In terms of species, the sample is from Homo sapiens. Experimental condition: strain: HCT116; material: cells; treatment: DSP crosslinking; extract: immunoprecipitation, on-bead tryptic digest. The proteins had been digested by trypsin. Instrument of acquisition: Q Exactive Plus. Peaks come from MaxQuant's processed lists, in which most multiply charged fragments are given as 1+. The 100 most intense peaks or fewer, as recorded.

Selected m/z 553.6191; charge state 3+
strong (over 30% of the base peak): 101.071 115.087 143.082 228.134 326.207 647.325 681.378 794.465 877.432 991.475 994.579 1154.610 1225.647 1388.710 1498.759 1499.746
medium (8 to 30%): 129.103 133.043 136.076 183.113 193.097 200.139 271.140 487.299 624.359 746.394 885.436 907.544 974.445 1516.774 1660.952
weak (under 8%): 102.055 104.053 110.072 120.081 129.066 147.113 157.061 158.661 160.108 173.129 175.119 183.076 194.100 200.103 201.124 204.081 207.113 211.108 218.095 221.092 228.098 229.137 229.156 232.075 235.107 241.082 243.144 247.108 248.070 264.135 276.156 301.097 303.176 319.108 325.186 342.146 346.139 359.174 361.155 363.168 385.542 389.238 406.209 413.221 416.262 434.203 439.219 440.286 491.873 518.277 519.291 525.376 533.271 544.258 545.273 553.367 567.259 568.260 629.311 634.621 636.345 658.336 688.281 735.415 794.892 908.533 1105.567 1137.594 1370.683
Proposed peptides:
  AAQYAC(+57.02)SLLGHALQR: firm, 99%
PTMs: carbamidomethylation on C6
Chemical formula: C71H115N23O21S
Calculated monoisotopic mass: 1657.8359 Da
Precursor mass error: -0.2 ppm
Matched intensity: 58%
Bonds covered: 13 of 14
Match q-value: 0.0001
Neutral mass: 1657.835 Da
Order taken from the database: none
Labelled peaks: 175.119 = y1 | 303.176 = y2 | 416.262 = y3 | 487.299 = y4 | 624.359 = y5 | 681.378 = y6 | 794.465 = y7 | 907.544 = y8 | 994.579 = y9 | 1154.610 = y10 | 1225.647 = y11 | 1388.710 = y12 | 1516.774 = y13 | 143.082 = b2 | 271.140 = b3 | 434.203 = b4 | 1137.594 = y10-17 | 1498.759 = y13-18 | 115.087 = a2 | 243.144 = a3 | 406.209 = a4 | 173.129 = int(SL-28) | 183.113 = int(SL-18) | 200.103 = int(AQ) | 201.124 = int(SL) | 204.081 = int(AC(+57.02)-28) | 207.113 = int(YA-28) | 232.075 = int(AC(+57.02)) | 235.107 = int(YA) | 248.070 = int(C(+57.02)S) | 301.097 = int(AC(+57.02)S-18) | 319.108 = int(AC(+57.02)S) | 361.155 = int(C(+57.02)SL) | 363.168 = int(AQY) | 101.071 = Q immonium | 110.072 = H immonium | 133.043 = C(cam) immonium | 136.076 = Y immonium